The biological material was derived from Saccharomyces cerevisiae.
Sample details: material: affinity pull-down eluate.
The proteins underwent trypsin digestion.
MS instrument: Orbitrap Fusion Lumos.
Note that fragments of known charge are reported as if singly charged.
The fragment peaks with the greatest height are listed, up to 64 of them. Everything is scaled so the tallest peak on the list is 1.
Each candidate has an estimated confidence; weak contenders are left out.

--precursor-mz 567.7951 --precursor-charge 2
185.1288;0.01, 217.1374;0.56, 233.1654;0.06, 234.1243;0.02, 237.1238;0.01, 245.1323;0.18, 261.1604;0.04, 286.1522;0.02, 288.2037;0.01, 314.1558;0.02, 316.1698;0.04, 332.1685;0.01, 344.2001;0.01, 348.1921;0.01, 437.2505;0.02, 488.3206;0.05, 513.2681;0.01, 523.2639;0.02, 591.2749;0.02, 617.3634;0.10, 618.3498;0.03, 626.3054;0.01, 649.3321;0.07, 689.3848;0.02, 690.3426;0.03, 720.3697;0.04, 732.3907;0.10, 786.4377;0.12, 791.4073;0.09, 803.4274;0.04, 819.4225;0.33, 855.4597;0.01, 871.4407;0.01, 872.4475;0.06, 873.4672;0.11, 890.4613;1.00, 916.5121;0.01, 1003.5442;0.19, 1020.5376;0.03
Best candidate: MLASDESLLR
Estimated confidence: high, 99%
Chemical formula: C47H83N13O17S; Backbone bonds with an ion: 7 of 9; Source protein: 26S proteasome regulatory subunit RPN2 (RPN2, P32565); Residues: 539-548; Organism: Saccharomyces cerevisiae
Fragment assignments:
185.1288;0.01 internal-LA, 217.1374;0.56 a2, 233.1654;0.06 unassigned, 234.1243;0.02 unassigned, 237.1238;0.01 unassigned, 245.1323;0.18 b2, 261.1604;0.04 unassigned, 286.1522;0.02 unassigned, 288.2037;0.01 y2, 314.1558;0.02 unassigned, 316.1698;0.04 b3, 332.1685;0.01 unassigned, 344.2001;0.01 unassigned, 348.1921;0.01 unassigned, 437.2505;0.02 unassigned, 488.3206;0.05 y4, 513.2681;0.01 unassigned, 523.2639;0.02 unassigned, 591.2749;0.02 unassigned, 617.3634;0.10 y5, 618.3498;0.03 unassigned, 626.3054;0.01 unassigned, 649.3321;0.07 unassigned, 689.3848;0.02 unassigned, 690.3426;0.03 unassigned, 720.3697;0.04 unassigned, 732.3907;0.10 y6, 786.4377;0.12 unassigned, 791.4073;0.09 unassigned, 803.4274;0.04 unassigned, 819.4225;0.33 y7, 855.4597;0.01 unassigned, 871.4407;0.01 unassigned, 872.4475;0.06 y8-H2O, 873.4672;0.11 unassigned, 890.4613;1.00 y8, 916.5121;0.01 unassigned, 1003.5442;0.19 y9, 1020.5376;0.03 unassigned